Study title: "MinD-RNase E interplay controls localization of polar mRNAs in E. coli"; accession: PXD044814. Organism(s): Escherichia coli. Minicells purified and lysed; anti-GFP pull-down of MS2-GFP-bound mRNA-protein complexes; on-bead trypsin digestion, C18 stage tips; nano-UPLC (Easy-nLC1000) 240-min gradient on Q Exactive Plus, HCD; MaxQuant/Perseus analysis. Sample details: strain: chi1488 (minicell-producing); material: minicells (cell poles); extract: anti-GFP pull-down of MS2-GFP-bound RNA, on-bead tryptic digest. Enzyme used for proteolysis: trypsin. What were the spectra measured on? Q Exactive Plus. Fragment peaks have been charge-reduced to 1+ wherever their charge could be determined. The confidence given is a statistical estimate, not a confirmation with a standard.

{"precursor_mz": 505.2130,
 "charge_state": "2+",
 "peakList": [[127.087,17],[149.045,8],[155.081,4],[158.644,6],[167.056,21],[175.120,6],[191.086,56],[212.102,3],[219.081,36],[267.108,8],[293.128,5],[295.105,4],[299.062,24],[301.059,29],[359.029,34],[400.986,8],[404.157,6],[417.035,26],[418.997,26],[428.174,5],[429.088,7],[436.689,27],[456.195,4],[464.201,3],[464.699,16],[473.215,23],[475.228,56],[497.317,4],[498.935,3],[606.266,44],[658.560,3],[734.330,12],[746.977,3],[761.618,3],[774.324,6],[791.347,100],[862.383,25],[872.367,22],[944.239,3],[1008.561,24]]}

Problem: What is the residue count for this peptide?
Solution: 9 amino acid residues.

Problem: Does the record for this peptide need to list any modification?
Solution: Yes: oxidation on M1.

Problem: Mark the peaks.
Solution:
mz,ion
791.347,y7
475.228,y4
191.086,a2
606.266,y5
219.081,b2
862.383,y8
473.215,precursor-CH4SO++
734.330,y6
774.324,y7-NH3
175.120,y1
404.157,b4
155.081,b2-CH4SO
212.102,b3-CH4SO

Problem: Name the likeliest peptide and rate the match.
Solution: M[Oxidation]AGQMGNER [secure, 99%]

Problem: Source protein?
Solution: Large ribosomal subunit protein uL3 (rplC, P60440), residues 161 to 169.

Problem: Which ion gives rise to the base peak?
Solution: The annotation at m/z 791.347 is y7, which stands for the last 7 residues (GQMGNER), charge 1+.

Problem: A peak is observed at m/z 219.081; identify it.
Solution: The peak at m/z 219.081 is b2: the first 2 residues (MA), charge 1+.